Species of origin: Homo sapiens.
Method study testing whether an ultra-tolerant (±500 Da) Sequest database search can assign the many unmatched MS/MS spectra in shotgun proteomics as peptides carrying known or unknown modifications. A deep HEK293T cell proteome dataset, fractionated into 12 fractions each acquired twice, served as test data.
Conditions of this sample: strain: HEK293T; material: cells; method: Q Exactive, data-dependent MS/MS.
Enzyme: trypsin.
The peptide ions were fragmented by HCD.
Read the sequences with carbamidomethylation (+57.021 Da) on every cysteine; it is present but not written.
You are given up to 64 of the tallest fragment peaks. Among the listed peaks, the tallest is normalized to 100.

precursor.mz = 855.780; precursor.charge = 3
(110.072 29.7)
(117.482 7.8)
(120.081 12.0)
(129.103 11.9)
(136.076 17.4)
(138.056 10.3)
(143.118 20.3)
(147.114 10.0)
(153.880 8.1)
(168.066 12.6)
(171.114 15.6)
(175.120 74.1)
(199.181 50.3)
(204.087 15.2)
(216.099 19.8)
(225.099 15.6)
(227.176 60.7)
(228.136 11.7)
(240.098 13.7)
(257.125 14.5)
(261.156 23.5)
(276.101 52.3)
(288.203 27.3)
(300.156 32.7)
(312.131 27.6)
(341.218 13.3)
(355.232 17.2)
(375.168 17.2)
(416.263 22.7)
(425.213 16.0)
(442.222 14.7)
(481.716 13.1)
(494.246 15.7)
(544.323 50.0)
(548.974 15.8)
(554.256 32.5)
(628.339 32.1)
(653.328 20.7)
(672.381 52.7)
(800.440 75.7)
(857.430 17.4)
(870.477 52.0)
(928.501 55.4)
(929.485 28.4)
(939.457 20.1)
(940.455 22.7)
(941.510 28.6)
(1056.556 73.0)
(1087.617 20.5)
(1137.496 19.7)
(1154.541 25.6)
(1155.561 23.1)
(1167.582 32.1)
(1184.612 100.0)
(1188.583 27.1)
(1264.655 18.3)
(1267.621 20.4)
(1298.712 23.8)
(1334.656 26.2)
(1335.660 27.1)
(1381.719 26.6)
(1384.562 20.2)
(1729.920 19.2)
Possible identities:
- SSHLEVSQASQLLQQQQQQQLR as its M+1 isotope (0.90)
Chemical formula: C106H178N36O38
Monoisotopic mass: 2563.3103 Da
Bonds covered: 16 of 21
Protein match: Nuclear receptor corepressor 1 (NCOR1, O75376)
Protein positions: 45-66
Precursor neutral mass: 2564.318 Da (M+1 peak)
Order taken from the database: S1-H3, S7-A9, S10-Q11
Fragment matches: immonium H = 110.072, y1 = 175.120, int LL-28 = 199.181, int SQ = 216.099, int SH = 225.099, int LL = 227.176, int QQ = 257.125, y2 = 288.203, b3 = 312.131, y3 = 416.263, b4 = 425.213, y4 = 544.323, b5 = 554.256, b6 = 653.328, y5 = 672.381, y6 = 800.440, y7 = 928.501, b9 = 939.457, b9 13C = 940.455, y8 = 1056.556, b11 = 1154.541, y9-17 = 1167.582, y9 = 1184.612, b12 = 1267.621